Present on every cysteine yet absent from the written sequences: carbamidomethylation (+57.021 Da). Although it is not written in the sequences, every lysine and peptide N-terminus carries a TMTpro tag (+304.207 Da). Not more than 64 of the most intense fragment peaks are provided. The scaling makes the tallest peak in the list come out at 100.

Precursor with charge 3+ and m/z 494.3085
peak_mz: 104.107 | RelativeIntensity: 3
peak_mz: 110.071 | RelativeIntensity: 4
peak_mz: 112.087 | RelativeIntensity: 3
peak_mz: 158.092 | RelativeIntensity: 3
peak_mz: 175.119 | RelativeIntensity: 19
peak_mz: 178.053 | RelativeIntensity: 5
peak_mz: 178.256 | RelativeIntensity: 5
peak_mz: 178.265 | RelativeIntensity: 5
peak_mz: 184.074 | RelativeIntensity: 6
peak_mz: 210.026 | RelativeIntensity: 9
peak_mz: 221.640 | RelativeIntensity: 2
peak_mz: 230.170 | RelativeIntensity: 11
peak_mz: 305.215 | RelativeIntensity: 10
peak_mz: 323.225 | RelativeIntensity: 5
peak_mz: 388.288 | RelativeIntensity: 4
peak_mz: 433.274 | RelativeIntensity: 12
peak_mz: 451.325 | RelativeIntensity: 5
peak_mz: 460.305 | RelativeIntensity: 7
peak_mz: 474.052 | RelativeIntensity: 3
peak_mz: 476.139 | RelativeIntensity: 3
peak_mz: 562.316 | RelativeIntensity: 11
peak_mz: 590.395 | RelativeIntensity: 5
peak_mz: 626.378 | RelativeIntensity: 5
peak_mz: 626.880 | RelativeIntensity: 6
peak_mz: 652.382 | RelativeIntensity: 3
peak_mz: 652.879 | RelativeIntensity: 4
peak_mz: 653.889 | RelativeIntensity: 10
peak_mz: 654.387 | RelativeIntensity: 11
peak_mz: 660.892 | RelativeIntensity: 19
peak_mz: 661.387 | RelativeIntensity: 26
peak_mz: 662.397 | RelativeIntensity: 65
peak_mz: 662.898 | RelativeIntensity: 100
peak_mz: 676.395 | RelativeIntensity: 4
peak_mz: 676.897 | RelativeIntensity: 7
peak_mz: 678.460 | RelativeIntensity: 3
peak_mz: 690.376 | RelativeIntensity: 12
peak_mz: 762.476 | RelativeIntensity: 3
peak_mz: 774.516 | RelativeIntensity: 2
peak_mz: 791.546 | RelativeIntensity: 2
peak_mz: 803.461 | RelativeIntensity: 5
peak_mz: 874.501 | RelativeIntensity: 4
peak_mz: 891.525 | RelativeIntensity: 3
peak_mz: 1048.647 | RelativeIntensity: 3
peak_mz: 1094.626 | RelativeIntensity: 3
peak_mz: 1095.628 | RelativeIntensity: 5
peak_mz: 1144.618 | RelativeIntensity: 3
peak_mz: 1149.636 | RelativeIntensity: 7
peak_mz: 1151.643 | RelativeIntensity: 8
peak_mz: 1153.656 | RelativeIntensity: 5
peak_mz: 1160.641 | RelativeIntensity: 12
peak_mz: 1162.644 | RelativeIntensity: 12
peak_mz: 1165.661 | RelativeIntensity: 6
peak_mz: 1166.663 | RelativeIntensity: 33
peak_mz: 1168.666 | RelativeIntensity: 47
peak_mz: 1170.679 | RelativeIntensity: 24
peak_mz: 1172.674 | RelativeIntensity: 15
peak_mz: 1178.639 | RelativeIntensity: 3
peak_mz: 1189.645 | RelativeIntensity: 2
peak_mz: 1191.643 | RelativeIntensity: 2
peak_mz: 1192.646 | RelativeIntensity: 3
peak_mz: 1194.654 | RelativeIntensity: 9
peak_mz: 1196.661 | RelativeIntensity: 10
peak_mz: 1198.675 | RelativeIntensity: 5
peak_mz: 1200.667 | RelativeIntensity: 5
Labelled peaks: 112.09 -> imm(R-17) | 158.09 -> y1-17 | 175.12 -> y1 | 305.22 -> whole tag | 433.27 -> b1 | 460.31 -> y5(2+) | 562.32 -> b2 | 590.40 -> y2-17 | 678.46 -> y3 | 690.38 -> b3 | 774.52 -> y4-17 | 791.55 -> y4 | 803.46 -> b4 | 874.50 -> b5 | 1048.65 -> y6
Potential peptides:
- QEQIAKR | 99%
PTMs: only the fixed ones
Molecular formula: C52[13C]14H115N15[15N]4O18
Calculated mass: 1479.9019 Da
Intensity explained: 16%
Backbone bonds with an ion: 6 of 6
Organism: Mus musculus
Measured neutral mass: 1479.904 Da

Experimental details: The analysed material came from Mus musculus. Sample conditions: material: heart. The digest was prepared with trypsin. Instrument: Orbitrap Fusion Lumos; fragmentation: HCD.